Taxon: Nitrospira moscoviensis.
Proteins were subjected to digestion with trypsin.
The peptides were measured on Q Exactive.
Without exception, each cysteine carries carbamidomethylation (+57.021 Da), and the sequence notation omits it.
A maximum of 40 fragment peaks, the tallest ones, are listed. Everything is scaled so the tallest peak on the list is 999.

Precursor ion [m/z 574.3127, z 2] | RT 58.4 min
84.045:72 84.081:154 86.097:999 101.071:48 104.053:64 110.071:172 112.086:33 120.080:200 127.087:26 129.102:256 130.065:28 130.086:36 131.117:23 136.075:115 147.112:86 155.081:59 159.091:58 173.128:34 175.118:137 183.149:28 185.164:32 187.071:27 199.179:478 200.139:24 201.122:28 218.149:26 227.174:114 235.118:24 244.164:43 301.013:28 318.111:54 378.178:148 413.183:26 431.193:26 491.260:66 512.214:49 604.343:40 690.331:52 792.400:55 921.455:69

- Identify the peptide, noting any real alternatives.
  LIEGMLICAK - very strong, 99%

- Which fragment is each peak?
  86.097 -> immonium L/I | 199.179 -> a2 | 129.102 -> y1-H2O | 84.081 -> immonium K-NH3 | 378.178 -> y3 | 227.174 -> b2 | 147.112 -> y1 | 84.045 -> immonium E-H2O | 921.455 -> y8 | 491.260 -> y4 | 104.053 -> immonium M | 792.400 -> y7 | 318.111 -> int EGM | 604.343 -> y5 | 130.086 -> y1-NH3 | 201.122 -> y2-NH3 | 187.071 -> int EG | 431.193 -> int IEGM | 218.149 -> y2 | 200.139 -> y2-H2O

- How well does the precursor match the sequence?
  The m/z should be 574.3143 in theory, so the error is -2.8 ppm.